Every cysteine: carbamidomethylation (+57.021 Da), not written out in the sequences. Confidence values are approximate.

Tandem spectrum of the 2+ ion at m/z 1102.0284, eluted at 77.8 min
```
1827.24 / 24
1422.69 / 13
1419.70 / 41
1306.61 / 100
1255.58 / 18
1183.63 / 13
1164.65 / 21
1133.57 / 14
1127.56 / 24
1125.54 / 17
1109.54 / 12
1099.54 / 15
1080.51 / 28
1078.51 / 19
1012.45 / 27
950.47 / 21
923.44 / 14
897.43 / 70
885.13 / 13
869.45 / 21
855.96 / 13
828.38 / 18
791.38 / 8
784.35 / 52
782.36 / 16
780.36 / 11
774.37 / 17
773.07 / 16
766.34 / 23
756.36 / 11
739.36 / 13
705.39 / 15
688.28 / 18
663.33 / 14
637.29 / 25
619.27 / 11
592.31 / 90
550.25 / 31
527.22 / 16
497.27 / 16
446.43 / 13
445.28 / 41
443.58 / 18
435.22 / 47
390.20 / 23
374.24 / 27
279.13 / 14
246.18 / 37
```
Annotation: 246.18 y2, 374.24 y3, 445.28 y4, 592.31 y5, 705.39 y6, 1078.51 y9, 1306.61 y11, 1419.70 y12, 435.22 b4, 550.25 b5, 637.29 b6, 784.35 b7, 897.43 b8, 1012.45 b9, 1125.54 b10, 619.27 b6-H2O, 766.34 b7-H2O
Sequence: VSFTDSFLDLEDEIM[Oxidation]AQVK
Probability correct: 99%
Modified residues: oxidation on M15
Chemical formula: C97H151N21O35S
Precursor error: +0.9 ppm
Cleavages seen: 12 of 18
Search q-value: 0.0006
Order not fixed by the main ion series: V1-T4, E11-E13, V18-K19

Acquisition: The material is from Arabidopsis thaliana. Sample details: extract: IgG bead affinity purification, in-gel tryptic digest. The peptides result from digestion with trypsin. Spectra were acquired on maXis.